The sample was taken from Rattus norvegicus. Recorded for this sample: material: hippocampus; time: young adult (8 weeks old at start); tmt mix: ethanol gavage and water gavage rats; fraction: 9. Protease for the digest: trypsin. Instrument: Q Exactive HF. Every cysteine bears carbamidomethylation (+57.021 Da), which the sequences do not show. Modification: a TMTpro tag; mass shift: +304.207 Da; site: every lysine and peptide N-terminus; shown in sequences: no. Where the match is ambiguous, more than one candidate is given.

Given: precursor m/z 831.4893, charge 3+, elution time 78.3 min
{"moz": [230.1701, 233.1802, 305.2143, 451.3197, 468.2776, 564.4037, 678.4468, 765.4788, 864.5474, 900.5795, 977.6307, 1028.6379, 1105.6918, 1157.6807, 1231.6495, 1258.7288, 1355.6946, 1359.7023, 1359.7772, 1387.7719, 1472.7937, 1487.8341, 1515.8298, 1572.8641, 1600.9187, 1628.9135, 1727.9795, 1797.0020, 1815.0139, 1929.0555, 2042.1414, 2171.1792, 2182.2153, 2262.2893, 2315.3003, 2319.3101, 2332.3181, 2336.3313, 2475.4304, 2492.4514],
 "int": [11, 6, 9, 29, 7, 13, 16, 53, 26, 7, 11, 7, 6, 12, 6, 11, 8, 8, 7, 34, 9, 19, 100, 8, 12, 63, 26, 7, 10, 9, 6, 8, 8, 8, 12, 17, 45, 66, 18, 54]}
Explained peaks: [(451.3197, "y1"), (564.4037, "y2"), (678.4468, "y3"), (765.4788, "y4"), (864.5474, "y5"), (977.6307, "y6"), (1105.6918, "y7"), (468.2776, "b1"), (900.5795, "b2"), (1028.6379, "b3"), (1157.6807, "b4"), (1258.7288, "b5"), (1387.7719, "b6"), (1515.8298, "b7"), (1628.9135, "b8"), (1727.9795, "b9"), (1815.0139, "b10"), (1929.0555, "b11"), (2042.1414, "b12"), (1797.0020, "b10-H2O"), (1359.7772, "a6"), (1487.8341, "a7"), (1600.9187, "a8"), (2492.4514, "parent"), (305.2143, "cleaved tag")]
ID: YKQETEQLVSNLK, 99%
Modifications: only the fixed ones
Elemental formula: C93[13C]21H189N21[15N]6O33
Monoisotopic mass: 2491.4468 Da
Bond coverage: 12 of 12
Protein: Unconventional myosin-Va (Myo5a, Q9QYF3)
Residues: 1016-1028
Taxon: Rattus norvegicus
Observed mass: 2491.446 Da